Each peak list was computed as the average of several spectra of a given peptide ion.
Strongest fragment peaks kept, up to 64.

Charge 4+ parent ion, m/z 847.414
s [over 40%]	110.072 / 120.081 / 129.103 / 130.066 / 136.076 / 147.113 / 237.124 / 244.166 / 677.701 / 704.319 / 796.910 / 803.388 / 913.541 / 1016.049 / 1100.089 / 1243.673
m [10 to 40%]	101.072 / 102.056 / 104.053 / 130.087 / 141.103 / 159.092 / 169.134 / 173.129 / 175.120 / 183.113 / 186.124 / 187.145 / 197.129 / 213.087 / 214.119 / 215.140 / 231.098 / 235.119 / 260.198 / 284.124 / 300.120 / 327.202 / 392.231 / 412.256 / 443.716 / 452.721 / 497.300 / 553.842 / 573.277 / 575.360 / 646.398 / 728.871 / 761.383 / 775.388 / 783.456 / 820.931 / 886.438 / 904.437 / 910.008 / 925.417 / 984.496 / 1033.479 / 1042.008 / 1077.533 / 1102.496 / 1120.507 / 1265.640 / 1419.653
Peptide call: RTEWMVTESLADFLDPHDPGKTVEGYPAPK
ID confidence: 0.99
Formula: C152H228N38O48S
Matched intensity: 55%
Bond coverage: 15 of 29
Residues the ladder does not order: R1-W4, F13-D15, P16-D18, P19-V23, E24-Y26, P27-A28
Annotated peaks: {"imm. E": 102.056, "imm. M": 104.053, "imm. H": 110.072, "imm. F": 120.081, "y1-H2O": 129.103, "y1-NH3": 130.087, "imm. Y": 136.076, "y1": 147.113, "imm. W": 159.092, "internal-GK": 186.124, "internal-DP": 213.087, "internal-TE": 231.098, "internal-PH": 235.119, "y2": 244.166, "y4": 412.256, "b7-H2O++": 443.716, "b7++": 452.721, "b4": 573.277, "b5": 704.319, "y7": 761.383, "a6": 775.388, "y15++": 796.910, "b6": 803.388, "b7": 904.437, "y18++": 984.496, "b8": 1033.479, "y19++": 1042.008, "y20++": 1077.533, "b9-H2O": 1102.496, "b9": 1120.507, "y12": 1243.673, "b12": 1419.653}

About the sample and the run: Biological source: Escherichia coli. Ion dissociation was performed by HCD.